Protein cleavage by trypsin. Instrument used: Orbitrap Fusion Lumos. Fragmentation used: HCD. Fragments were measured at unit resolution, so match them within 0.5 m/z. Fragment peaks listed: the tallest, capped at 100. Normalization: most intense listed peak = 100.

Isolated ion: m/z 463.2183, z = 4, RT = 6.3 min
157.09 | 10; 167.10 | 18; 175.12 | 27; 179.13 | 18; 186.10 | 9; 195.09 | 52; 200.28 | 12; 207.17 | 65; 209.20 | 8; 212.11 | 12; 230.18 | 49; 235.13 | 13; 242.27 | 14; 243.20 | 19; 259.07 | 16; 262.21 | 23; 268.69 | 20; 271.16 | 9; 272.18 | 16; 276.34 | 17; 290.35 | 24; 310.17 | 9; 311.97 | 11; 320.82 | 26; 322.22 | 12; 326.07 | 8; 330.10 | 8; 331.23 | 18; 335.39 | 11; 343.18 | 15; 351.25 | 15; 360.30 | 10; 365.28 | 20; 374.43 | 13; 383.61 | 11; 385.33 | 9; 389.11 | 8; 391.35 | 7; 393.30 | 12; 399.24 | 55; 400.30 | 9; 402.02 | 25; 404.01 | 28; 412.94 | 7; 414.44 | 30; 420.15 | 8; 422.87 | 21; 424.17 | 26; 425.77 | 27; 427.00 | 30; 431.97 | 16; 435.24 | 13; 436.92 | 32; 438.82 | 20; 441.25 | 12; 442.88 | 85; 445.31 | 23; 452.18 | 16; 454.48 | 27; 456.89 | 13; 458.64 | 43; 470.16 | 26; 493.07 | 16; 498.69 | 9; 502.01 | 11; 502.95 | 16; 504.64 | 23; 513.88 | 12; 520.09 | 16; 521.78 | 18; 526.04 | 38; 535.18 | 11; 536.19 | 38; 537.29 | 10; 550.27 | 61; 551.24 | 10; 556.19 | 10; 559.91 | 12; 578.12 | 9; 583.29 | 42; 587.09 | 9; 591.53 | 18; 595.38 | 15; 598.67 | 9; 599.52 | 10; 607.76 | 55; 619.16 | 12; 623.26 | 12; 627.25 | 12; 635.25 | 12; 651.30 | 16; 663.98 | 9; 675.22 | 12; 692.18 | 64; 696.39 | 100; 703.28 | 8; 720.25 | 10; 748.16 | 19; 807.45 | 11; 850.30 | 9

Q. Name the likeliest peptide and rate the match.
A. QM[+15.9949]ALHANM[+15.9949]ASQVHHSR [99%]

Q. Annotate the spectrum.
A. 175.12 (y1), 262.21 (y2), 399.24 (y3), 400.30 (y3 isotope), 526.04 (y14 3+ or y9-H2O 2+), 536.19 (y4), 537.29 (y4 isotope), 627.25 (y11 2+), 635.25 (y5), 850.30 (y7)

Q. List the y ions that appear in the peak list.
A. y1, y2, y3, y4, y5, y7 and y11.

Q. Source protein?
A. Tuberin (TSC2, P49815, Homo sapiens), residues 1714 to 1729.